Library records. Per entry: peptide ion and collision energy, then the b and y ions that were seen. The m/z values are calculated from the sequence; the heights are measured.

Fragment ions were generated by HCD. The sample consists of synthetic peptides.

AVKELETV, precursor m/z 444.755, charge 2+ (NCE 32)
118.086: 95 y1
171.113: 27 b2
219.134: 100 y2
299.208: 9 b3
335.692: 3 b6(2+)
348.177: 3 y3
386.216: 4 b7(2+)
428.250: 35 b4
541.334: 28 b5
670.377: 35 b6
718.398: 64 y6
771.425: 13 b7
817.467: 5 y7

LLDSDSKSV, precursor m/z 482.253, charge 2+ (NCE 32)
118.086: 5 y1
205.118: 7 y2
227.175: 38 b2
333.213: 20 y3
342.202: 7 b3
420.245: 27 y4
423.714: 3 b8(2+)
535.272: 10 y5
622.304: 33 y6
737.331: 100 y7
846.420: 3 b8
850.415: 31 y8

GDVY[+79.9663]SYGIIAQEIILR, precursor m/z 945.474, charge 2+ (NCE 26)
175.119: 9 y1
272.124: 11 b3
288.203: 12 y2
401.287: 15 y3
514.371: 8 y4
515.154: 22 b4
602.186: 7 b5
643.414: 13 y5
765.249: 10 b6
771.472: 24 y6
809.916: 1 y13(2+)
822.271: 11 b7
842.509: 77 y7
859.450: 5 y14(2+)
935.355: 24 b8
955.594: 100 y8
1048.439: 13 b9
1068.678: 20 y9
1119.476: 6 b10
1125.699: 80 y10
1288.762: 26 y11
1375.794: 30 y12
1489.661: 4 b13
1618.824: 6 y13